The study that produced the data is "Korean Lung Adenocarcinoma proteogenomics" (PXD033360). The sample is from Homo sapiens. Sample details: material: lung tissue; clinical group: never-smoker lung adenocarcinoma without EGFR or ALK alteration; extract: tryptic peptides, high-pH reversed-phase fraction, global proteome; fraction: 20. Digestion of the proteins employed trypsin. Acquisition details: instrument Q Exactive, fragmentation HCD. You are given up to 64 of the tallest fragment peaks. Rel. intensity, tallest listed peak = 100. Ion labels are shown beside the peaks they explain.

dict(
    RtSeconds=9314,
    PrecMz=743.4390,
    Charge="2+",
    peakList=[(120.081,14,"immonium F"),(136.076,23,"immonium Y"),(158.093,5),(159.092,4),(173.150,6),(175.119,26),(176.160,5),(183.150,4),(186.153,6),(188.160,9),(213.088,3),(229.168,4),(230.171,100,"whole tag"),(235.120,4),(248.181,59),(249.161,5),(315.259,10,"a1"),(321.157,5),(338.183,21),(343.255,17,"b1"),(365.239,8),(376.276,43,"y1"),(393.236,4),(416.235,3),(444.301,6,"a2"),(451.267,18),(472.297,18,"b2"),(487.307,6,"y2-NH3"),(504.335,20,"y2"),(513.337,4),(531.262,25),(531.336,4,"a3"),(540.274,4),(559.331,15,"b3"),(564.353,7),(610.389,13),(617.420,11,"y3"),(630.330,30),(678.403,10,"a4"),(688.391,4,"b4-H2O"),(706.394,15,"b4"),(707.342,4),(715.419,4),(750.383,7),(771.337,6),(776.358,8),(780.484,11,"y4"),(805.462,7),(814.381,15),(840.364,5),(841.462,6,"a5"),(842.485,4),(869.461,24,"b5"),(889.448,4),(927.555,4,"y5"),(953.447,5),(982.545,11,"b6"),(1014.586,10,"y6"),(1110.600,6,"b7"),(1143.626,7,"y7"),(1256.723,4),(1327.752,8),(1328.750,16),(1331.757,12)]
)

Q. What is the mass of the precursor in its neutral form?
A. The calculation (m/z − 1.00728) × 2 returns 1484.863 Da.

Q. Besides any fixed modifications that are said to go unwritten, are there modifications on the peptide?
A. Yes, it is modified: a TMT 6/10/11-plex tag on the N-terminus and a TMT 6/10/11-plex tag on K8.

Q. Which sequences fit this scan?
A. [TMT6plex]-LESFYIQK[TMT6plex]
Assignment confidence: 99%
Runners-up: -

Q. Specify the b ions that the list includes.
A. b1, b2, b3, b4, b5, b6 and b7.

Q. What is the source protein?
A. Beta-hexosaminidase subunit beta (HEXB, P07686), residues 383 to 390.